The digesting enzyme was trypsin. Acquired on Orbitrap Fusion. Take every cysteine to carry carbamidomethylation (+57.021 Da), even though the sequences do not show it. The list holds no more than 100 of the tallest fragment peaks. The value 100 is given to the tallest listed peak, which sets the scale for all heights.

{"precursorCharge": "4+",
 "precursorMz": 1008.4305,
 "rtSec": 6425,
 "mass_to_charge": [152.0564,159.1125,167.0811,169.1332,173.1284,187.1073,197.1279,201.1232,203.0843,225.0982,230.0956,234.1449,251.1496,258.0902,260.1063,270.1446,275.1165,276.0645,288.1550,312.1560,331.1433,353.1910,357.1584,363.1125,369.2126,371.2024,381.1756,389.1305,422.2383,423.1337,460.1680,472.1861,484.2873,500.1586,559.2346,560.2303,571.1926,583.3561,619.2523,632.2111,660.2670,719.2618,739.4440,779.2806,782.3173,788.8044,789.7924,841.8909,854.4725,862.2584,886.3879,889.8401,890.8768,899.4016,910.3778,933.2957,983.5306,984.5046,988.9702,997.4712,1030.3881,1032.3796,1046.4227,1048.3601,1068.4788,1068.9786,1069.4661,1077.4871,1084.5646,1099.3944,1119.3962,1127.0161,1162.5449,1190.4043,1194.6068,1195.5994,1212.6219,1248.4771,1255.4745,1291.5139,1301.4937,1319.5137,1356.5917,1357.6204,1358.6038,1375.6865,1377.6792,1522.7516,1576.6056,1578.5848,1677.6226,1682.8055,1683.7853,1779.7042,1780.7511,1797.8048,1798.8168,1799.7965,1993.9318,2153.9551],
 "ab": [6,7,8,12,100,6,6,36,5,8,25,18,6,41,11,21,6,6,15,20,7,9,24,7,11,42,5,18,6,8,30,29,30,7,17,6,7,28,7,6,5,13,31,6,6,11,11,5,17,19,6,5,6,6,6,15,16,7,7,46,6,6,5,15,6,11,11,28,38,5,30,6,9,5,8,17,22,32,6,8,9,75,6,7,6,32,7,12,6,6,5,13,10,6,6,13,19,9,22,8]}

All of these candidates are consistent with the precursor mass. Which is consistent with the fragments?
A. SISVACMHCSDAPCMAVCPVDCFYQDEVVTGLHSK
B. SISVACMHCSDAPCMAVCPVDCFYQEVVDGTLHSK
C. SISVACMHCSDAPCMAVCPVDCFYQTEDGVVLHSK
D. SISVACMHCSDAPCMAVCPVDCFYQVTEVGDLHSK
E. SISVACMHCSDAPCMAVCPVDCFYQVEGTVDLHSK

SISVACMHCSDAPCMAVCPVDCFYQTEDGVVLHSK, labeled C.

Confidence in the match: confident, 99%
Peak identities:
- a2, 173.1284
- b12, 1319.5137
- y17 2+, 997.4712
- y3, 371.2024
- PC internal, 258.0902
- y10, 1084.5646
- b2, 201.1232
- y12, 1375.6865
- b11, 1248.4771
- y7, 739.4440
- APCM internal, 460.1680
- y4, 484.2873
- CPVD internal, 472.1861
- y5, 583.3561
- y18 2+, 1077.4871
- PC-CO internal, 230.0956
- VCP internal, 357.1584
- y11, 1212.6219
- y17, 1993.9318
- b3-H2O, 270.1446
- PVD internal, 312.1560
- y15 iso1, 1798.8168
- PCM internal, 389.1305
- y2, 234.1449
- y11-NH3, 1195.5994
- PCMAV internal, 559.2346
- y8, 854.4725
- b3, 288.1550
- y15, 1797.8048
- PCMAVC internal, 719.2618
- y14, 1682.8055
- PV-CO internal, 169.1332
- y13, 1522.7516
- VC internal, 260.1063
- y18-NH3 2+, 1068.9786
- b4-H2O, 369.2126
- b14 2+, 788.8044
- b12-H2O, 1301.4937
- y3-H2O, 353.1910
- y20 2+, 1162.5449
- a12, 1291.5139
- y18, 2153.9551
- y11-H2O, 1194.6068
- DCF internal, 423.1337
- HS internal, 225.0982
- PVDCF internal, 619.2523
- SV-CO internal, 159.1125
- ACM internal, 363.1125
- HCSD internal, 500.1586
- VAC internal, 331.1433
- PV internal, 197.1279
- PVDCFY internal, 782.3173
- y18-H2O 2+, 1068.4788
- y19 2+, 1127.0161
- SV internal, 187.1073
- LH internal, 251.1496
- y23 2+, 1356.5917
- y15 2+, 899.4016
- DC internal, 276.0645
- b14, 1576.6056
- b8, 886.3879
- b16 2+, 889.8401
- b12 2+, 660.2670
- b9, 1046.4227
- y14 2+, 841.8909
- MA internal, 203.0843